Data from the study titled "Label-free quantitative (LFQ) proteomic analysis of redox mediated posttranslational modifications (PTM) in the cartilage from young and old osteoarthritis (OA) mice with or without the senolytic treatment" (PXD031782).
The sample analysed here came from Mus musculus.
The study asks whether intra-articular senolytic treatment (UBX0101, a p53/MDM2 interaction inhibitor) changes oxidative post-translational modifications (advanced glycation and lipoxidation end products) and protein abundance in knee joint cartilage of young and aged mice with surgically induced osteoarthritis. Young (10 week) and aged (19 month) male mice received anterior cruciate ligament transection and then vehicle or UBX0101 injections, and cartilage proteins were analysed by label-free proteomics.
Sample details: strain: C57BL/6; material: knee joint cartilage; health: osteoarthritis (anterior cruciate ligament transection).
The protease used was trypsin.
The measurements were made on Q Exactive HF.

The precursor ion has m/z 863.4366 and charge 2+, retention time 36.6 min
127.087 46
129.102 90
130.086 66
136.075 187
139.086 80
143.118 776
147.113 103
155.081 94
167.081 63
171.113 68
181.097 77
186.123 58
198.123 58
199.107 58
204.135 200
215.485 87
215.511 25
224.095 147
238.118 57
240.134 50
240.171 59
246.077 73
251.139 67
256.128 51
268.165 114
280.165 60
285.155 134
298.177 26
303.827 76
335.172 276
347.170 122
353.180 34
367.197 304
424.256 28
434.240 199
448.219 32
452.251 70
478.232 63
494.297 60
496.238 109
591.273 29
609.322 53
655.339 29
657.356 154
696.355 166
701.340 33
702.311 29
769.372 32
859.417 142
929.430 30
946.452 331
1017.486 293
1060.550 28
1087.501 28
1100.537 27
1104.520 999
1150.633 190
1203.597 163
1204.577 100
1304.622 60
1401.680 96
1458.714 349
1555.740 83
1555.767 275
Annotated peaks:
y1	147.113
y2	204.135
y3	367.197
y4	496.238
y5	609.322
y6	696.355
y7	859.417
y8	946.452
y9	1017.486
y10	1104.520
y11	1203.597
y12	1304.622
y13	1401.680
y13^2+	701.340
y14	1458.714
y15	1555.767
b1	171.113
b2	268.165
y1-H2O	129.102
y1-NH3	130.086
y2-H2O	186.123
y4-H2O	478.232
y8-NH3	929.430
y10-NH3	1087.501
y15-H2O^2+	769.372
a1	143.118
a2	240.171
PG-CO internal	127.087
PG internal	155.081
PT-H2O internal	181.097
PT internal	199.107
GPT-H2O internal	238.118
GPT internal	256.128
PTV-H2O internal	280.165
PTV internal	298.177
PGPT internal	353.180
PGPTV internal	452.251
immonium Y	136.075
Candidate sequences:
1. (cam)-LPGPTVSASYSLEYGK, probability 80%
2. another sequence or form, probability 20%
Neutral mass: 1724.859 Da